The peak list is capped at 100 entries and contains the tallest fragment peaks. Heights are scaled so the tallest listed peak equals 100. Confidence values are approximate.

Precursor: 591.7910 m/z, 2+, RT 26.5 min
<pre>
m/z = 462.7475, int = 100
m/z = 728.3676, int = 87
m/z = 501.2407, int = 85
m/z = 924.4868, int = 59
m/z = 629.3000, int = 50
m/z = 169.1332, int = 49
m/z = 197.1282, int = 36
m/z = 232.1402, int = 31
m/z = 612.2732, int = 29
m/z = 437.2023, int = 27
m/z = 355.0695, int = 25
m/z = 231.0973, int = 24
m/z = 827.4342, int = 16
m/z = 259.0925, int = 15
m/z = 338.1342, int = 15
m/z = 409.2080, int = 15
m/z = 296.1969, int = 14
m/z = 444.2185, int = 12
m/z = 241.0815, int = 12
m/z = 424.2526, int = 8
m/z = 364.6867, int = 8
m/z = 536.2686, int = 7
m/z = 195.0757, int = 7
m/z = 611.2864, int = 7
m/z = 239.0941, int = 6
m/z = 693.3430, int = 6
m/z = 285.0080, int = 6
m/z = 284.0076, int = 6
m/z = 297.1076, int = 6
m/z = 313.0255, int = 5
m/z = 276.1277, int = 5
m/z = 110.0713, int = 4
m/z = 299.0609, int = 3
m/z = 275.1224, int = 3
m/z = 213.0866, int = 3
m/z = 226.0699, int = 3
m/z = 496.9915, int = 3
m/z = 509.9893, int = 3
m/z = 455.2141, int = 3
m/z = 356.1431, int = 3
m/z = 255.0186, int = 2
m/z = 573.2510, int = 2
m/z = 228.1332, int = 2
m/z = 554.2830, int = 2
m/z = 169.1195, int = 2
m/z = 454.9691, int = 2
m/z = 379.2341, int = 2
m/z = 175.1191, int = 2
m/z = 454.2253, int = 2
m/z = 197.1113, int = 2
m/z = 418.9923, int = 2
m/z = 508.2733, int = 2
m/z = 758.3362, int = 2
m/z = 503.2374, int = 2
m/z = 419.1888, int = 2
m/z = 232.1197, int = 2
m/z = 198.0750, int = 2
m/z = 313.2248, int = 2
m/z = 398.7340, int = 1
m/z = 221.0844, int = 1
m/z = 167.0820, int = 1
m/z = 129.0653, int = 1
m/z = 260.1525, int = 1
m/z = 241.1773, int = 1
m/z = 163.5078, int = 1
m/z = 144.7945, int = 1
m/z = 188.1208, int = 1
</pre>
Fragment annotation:
175.1191 y1
232.1402 y2
444.2185 y4
501.2407 y5
629.3000 y6
728.3676 y7
364.6867 y7++
827.4342 y8
924.4868 y9
462.7475 y9++
259.0925 b2
356.1431 b3
455.2141 b4
554.2830 b5
611.2864 y6-H2O
612.2732 y6-NH3
241.0815 b2-H2O
338.1342 b3-H2O
437.2023 b4-H2O
536.2686 b5-H2O
231.0973 a2
169.1332 internal PV-CO
197.1282 internal PV
213.0866 internal PD
228.1332 internal VQ
296.1969 internal PVV
424.2526 internal PVVQ
Sequences that fit:
  EEPVVQGPDGR (0.99)
Calculated mass: 1181.5677 Da | Mass error: -0.2 ppm | Share of listed intensity explained: 83% | Backbone bonds with an ion: 8 of 10 | Protein's organism: Homo sapiens | Neutral mass: 1181.567 Da | Order taken from the database: P8-D9

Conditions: The sample was taken from Homo sapiens. Enzyme: trypsin. For these spectra the fragmentation method was HCD.